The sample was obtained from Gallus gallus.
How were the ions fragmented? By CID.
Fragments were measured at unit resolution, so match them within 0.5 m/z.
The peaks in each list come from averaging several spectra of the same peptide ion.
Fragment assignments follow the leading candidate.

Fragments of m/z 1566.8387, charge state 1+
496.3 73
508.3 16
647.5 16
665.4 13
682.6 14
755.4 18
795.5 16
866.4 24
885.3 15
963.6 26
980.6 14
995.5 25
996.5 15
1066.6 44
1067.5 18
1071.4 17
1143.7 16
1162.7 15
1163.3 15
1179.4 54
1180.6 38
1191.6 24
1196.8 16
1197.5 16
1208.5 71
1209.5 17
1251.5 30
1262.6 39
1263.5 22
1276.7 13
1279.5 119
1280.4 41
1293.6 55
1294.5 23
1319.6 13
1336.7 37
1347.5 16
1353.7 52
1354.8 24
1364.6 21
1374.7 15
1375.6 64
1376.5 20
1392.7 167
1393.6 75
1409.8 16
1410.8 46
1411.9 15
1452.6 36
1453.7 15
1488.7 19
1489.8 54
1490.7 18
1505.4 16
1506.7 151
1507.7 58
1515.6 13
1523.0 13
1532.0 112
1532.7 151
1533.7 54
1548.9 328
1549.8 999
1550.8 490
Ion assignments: y8 at 866.4, y12 at 1353.7, b12 at 1279.5, b13 at 1392.7, p-H2O at 1548.9, p-NH3 at 1549.8, b12 M+1 at 1280.4, y12 M+1 at 1354.8, b13 M+1 at 1393.6
Peptide matches:
1) NVPLYNAIGEHALR (99%)
Modifications: none
Formula: C70H111N21O20
Calculated monoisotopic mass: 1565.8314 Da
Cleavages seen: 4 of 13
Source protein: Vitellogenin-1 (VTG1, P87498)
Organism: Gallus gallus